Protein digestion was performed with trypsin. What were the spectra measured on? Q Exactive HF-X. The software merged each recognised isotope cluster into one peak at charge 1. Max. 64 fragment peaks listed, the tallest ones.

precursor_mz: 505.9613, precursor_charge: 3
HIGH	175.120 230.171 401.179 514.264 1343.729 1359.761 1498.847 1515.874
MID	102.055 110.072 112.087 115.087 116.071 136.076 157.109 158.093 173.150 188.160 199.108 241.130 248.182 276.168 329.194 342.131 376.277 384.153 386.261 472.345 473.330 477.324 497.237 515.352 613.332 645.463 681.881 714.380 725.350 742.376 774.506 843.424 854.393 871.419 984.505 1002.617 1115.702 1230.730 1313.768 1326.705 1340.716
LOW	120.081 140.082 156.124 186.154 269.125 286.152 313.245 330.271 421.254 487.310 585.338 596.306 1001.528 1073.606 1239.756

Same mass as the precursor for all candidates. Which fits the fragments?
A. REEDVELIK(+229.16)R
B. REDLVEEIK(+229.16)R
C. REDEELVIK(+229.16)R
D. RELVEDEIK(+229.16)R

Result: B, REDLVEEIK(+229.16)R. Tally of matched b and y ions: 7 for A, 14 for B, 9 for C and 9 for D.

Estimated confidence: high, 99%
Labelled peaks: {"precursor": 1515.874, "whole tag": 230.171, "y9": 1359.761, "y1": 175.120, "b3": 401.179, "b4": 514.264, "y7": 1115.702, "imm. E": 102.055, "y4": 774.506, "y2-NH3": 515.352, "y3": 645.463, "b6": 742.376, "b5": 613.332, "b7": 871.419, "y8": 1230.730, "b3-NH3": 384.153, "imm. R-NH3": 112.087, "a7": 843.424, "y1-NH3": 158.093, "y1-H2O": 157.109, "a6": 714.380, "b6-NH3": 725.350, "b4-NH3": 497.237, "b7-NH3": 854.393, "y6": 1002.617, "b8": 984.505, "a5": 585.338, "b2": 286.152, "b5-NH3": 596.306, "b2-NH3": 269.125}